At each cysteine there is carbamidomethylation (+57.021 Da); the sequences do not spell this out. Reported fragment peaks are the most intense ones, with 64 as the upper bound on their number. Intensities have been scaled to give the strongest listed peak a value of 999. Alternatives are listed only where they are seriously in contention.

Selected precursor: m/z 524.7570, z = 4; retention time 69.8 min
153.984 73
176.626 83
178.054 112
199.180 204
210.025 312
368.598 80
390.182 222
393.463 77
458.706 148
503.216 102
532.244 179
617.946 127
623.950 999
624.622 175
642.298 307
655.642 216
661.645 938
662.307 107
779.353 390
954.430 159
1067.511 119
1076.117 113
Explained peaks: 642.298 -> y5, 779.353 -> y6 +H, 390.182 -> y6²⁺, 458.706 -> y7²⁺ +H, 532.244 -> y8²⁺ +F, 623.950 -> y15³⁺, 661.645 -> y16³⁺ +L, 199.180 -> a2
Top hit: LLAREEGYTFHHNEHSR
Confidence in the match: 90%
Calculated mass: 2094.9984 Da | Mass error: +0.2 ppm | Share of listed intensity explained: 65% | Cleavages seen: 6 of 16 | Measured neutral mass: 2094.999 Da

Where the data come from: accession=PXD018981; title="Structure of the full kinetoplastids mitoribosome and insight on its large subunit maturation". Species in the dataset: Leishmania tarentolae and Trypanosoma cruzi cruzi. The sample was digested using trypsin. The mass spectrometer was Q Exactive.